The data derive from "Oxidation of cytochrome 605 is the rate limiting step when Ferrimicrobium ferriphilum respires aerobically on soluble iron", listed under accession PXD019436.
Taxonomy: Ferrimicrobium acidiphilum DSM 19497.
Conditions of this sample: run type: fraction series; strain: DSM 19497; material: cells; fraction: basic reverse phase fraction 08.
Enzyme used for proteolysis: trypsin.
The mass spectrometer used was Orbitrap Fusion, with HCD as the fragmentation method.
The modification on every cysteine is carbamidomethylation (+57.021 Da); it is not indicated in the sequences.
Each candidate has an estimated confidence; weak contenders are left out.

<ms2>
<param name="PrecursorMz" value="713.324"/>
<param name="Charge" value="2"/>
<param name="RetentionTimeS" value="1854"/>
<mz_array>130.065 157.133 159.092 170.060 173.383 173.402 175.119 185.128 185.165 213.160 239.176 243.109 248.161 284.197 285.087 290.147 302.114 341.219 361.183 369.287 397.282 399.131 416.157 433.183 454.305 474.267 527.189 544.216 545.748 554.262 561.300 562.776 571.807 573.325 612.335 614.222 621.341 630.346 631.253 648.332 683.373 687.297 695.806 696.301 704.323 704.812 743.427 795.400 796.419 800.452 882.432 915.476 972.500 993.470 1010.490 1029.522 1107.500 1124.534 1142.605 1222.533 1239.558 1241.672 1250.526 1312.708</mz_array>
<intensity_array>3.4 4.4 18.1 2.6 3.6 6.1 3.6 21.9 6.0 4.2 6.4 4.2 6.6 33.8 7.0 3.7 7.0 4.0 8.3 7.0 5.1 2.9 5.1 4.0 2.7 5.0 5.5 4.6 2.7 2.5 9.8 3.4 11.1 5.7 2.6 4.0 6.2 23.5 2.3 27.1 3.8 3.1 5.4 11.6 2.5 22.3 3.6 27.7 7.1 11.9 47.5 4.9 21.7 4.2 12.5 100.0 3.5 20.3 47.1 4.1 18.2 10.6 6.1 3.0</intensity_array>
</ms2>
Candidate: WDNQSFSSLADR [secure]
Mods: none
Elemental formula: C61H88N18O22
Explained intensity: 39%
Backbone bonds with an ion: 11 of 11
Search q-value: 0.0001
Species: Ferrimicrobium acidiphilum
Observed mass: 1424.633 Da
Labelled peaks:
175.119  y1 +R
290.147  y2 +D
361.183  y3 +A
474.267  y4 +L
561.300  y5 +S
648.332  y6 +S
795.400  y7 +F
882.432  y8 +S
1010.490  y9 +Q
1124.534  y10 +N
562.776  y10^2
1239.558  y11 +D
302.114  b2 +WD
416.157  b3 +N
544.216  b4 +Q
631.253  b5 +S
993.470  y9-NH3
1107.500  y10-NH3
554.262  y10-NH3^2
1222.533  y11-NH3
399.131  b3-NH3
527.189  b4-NH3
614.222  b5-NH3
704.323  precursor-H2O^2
704.812  precursor-NH3^2
159.092  imm. W
Likely interfering peptide: IAVIGGDGIGPEVTK, charge 2, m/z 713.40; its peaks: b2 185.128, y2 248.161, b3 284.197, b4 397.282, b5 454.305, y5 573.325, y6 630.346, b8 683.373, y7 743.427, y8 800.452, y9 915.476, y10 972.500, y11 1029.522, y12 1142.605, y13 1241.672, y14 1312.708